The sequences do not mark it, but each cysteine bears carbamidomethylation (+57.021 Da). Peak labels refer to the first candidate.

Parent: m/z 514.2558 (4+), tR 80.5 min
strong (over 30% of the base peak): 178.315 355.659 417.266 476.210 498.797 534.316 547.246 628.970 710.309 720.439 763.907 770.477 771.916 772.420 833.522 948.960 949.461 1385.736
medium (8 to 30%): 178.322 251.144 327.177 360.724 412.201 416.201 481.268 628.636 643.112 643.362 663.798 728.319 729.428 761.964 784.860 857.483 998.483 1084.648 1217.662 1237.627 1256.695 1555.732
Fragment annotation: 628.636 = y14 3+; 251.144 = z3 2+ +RWR; 663.798 = z10 2+; 728.319 = z11 2+ +E; 784.860 = z12 2+ +L; 729.428 = c6; 857.483 = c7 +Q; 1237.627 = c10 +HQD; 948.960 = c15 2+; 628.970 = y14 3+ M+1; 949.461 = c15 2+ M+1
Sequences that fit: {"VALWLEQHQDMADRWR": "99%"}
PTMs: none | Calculated mass: 2052.9952 Da | Residues whose order the peaks leave open: V1-A2, L3-W4, H8-D10, M11-D13, R14-W15

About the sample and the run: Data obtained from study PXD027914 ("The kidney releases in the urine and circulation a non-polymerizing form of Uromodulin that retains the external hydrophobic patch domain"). The sample: organism: Homo sapiens; method: Orbitrap Fusion Lumos, trypsin digest, EThcD. Cleavage enzyme: trypsin. Fragmentation type: EThcD.